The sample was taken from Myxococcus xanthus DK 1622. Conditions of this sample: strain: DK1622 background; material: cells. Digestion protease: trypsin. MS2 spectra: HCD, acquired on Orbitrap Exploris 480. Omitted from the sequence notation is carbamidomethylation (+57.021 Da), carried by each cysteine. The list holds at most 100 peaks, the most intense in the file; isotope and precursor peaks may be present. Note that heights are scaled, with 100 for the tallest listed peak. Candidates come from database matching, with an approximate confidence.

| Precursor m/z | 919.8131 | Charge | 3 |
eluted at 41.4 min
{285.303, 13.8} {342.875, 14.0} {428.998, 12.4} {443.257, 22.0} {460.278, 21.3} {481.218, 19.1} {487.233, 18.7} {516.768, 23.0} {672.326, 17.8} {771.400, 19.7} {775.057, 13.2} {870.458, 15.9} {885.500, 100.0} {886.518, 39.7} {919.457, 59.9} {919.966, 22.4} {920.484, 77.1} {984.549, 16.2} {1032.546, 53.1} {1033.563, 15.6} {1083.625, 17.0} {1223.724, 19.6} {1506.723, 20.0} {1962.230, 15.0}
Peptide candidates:
- GADVTDIVVLVVASDDGVM[Oxidation]PQTVEAIK (60%)
Precursor neutral mass: 2756.417 Da
Marked peaks: 443.26 y8^2+ | 460.28 y4 | 516.77 y9^2+ | 672.33 b7 | 771.40 b8 | 870.46 b9 | 885.50 y8 | 1032.55 y9